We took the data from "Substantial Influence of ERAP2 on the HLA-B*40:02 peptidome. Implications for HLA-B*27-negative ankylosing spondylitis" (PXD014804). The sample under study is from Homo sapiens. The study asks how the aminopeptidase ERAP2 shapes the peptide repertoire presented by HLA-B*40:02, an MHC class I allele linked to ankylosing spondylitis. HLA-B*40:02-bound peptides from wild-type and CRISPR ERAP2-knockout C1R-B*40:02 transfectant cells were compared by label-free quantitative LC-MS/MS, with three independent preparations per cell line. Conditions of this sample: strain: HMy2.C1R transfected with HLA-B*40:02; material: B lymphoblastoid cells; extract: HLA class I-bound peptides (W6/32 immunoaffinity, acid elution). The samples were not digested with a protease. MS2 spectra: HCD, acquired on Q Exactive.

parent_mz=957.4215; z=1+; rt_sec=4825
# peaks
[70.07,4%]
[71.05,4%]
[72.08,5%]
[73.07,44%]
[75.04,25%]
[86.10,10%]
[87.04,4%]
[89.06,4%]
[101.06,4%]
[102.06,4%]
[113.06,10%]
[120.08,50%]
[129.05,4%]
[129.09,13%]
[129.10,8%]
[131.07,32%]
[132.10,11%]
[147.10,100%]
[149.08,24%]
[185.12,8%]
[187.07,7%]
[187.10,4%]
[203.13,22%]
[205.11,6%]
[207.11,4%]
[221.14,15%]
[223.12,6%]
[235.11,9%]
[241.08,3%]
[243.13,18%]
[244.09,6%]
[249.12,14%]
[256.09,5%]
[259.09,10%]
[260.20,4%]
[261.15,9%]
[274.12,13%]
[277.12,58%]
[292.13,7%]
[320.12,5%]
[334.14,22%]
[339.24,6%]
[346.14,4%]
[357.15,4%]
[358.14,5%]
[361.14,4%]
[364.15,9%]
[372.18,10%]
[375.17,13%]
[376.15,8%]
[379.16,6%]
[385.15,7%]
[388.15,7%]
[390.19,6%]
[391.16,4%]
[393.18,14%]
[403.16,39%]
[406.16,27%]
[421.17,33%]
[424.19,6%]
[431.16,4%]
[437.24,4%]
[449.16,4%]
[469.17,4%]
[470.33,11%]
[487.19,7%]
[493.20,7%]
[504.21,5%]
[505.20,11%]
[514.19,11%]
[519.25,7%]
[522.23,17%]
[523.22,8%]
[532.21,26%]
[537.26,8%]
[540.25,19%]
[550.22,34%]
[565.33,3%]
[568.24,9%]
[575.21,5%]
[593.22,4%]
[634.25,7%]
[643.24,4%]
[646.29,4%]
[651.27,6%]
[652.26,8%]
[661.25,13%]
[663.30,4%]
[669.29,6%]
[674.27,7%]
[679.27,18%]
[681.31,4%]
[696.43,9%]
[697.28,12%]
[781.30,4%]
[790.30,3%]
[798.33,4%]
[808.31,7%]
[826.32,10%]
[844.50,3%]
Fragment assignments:
  86.10 imm(L/I)
  102.06 imm(E)
  120.08 imm(F)
  132.10 y1
  243.13 y2-H2O
  249.12 a2
  261.15 y2
  274.12 internal GSF-H2O
  277.12 b2
  292.13 internal GSF
  334.14 b3
  346.14 internal SFE-H2O
  364.15 internal SFE
  372.18 y3-H2O
  388.15 internal FEE-H2O
  390.19 y3
  393.18 a4
  403.16 b4-H2O
  406.16 internal FEE
  421.17 b4
  519.25 y4-H2O
  537.26 y4
  540.25 a5
  568.24 b5
  663.30 y6-H2O
  669.29 a6
  679.27 b6-H2O
  681.31 y6
  697.28 b6
  798.33 a7
  808.31 b7-H2O
  826.32 b7
Rank 1: FEGSFEEL (highly likely)
Molecular formula: C44H60N8O16 | Matched intensity: 40% | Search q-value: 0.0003 | Protein's organism: Homo sapiens | Order not shown by the fragments: F1-E2